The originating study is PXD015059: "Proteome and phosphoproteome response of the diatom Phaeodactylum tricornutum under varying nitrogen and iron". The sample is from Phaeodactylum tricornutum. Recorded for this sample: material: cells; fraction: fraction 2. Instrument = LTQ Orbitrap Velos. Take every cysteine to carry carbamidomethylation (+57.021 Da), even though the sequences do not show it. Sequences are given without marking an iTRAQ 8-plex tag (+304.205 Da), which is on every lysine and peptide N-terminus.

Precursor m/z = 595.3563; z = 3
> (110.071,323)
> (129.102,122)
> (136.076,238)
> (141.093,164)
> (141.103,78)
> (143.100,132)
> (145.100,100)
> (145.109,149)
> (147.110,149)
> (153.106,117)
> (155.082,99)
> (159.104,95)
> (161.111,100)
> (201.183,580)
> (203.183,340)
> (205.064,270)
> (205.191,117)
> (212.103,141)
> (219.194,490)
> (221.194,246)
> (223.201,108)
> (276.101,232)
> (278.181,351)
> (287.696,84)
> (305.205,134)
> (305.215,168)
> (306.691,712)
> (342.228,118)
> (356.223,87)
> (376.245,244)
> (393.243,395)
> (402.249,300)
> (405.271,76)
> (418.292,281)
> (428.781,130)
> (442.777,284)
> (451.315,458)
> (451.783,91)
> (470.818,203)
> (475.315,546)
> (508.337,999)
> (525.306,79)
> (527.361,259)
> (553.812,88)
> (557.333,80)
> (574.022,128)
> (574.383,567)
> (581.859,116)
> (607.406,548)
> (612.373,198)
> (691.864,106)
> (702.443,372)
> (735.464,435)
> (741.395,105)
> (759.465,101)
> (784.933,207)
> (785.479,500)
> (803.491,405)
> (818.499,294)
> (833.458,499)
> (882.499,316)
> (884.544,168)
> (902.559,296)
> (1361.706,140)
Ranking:
1) AVVQTVM(ox)GAVGK, very high, 99%
Molecular formula: C64[13C]14H138N20[15N]2O22S
Precursor error: -0.9 ppm
Bonds covered: 10 of 11
Assigned peaks:
451.315 y1
508.337 y2
607.406 y3
735.464 y5
882.499 y6
376.245 b1
475.315 b2
574.383 b3
702.443 b4
803.491 b5
902.559 b6
818.499 y6-CH4SO
785.479 b5-H2O
884.544 b6-H2O
574.022 p-CH4SO^3+
276.101 int. M(ox)GA
305.215 whole tag